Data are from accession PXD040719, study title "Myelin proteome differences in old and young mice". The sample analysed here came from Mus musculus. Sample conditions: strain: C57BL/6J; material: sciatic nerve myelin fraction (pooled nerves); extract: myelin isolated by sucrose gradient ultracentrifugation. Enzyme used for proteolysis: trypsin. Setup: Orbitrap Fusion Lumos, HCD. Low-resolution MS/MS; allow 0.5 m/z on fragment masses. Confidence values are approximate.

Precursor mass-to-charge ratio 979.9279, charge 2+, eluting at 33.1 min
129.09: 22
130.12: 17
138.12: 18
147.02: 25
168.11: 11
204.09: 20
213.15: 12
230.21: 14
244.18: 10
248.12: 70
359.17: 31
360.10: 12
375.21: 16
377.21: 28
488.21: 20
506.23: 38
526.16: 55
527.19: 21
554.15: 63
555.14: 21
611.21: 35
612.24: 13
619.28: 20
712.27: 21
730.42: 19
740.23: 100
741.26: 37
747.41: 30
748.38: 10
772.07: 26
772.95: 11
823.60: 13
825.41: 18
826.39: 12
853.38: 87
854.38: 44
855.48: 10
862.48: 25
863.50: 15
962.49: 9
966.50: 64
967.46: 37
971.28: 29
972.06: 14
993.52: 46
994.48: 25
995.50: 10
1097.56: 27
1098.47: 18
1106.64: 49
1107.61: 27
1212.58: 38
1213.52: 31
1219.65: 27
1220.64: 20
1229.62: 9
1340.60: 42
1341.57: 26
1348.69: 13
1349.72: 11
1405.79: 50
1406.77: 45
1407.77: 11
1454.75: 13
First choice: (pyro)-QSDCHGEIIMDQLEETK
P(correct): 99%
Competing matches: none
Modifications: cyclisation to pyroglutamate on the N-terminus
Formula: C80H127N21O32S2
Monoisotopic mass: 1957.8397 Da
Error: +0.8 ppm
Matched intensity: 82%
Species: Mus musculus
Observed mass: 1957.841 Da
Order not shown by the fragments: Q1-D3
Peaks accounted for: y1+ 147.02, y2+ 248.12, y3+ 377.21, y4+ 506.23, y5+ 619.28, y6+ 747.41, y7+ 862.48, y8+ 993.52, y9+ 1106.64, y10+ 1219.65, y11+ 1348.69, y12+ 1405.79, y13++ 772.07, y14++ 823.60, b5+ 554.15, b6+ 611.21, b7+ 740.23, b8+ 853.38, b9+ 966.50, b10+ 1097.56, b11+ 1212.58, b12+ 1340.60, y1-H2O+ 129.09, y2-H2O+ 230.21, y6-NH3+ 730.42, a7+ 712.27, a8+ 825.41, y4-H2O+ or y8-H2O++ 488.21, p-H2O++ 971.28, b5+ M+1 555.14, b6+ M+1 612.24, b7+ M+1 741.26, y6+ M+1 748.38, b8+ M+1 854.38, y7+ M+1 863.50, b9+ M+1 967.46, y8+ M+1 994.48, b10+ M+1 1098.47, y9+ M+1 1107.61, b11+ M+1 1213.52, y10+ M+1 1220.64, b12+ M+1 1341.57, y11+ M+1 1349.72, y12+ M+1 1406.77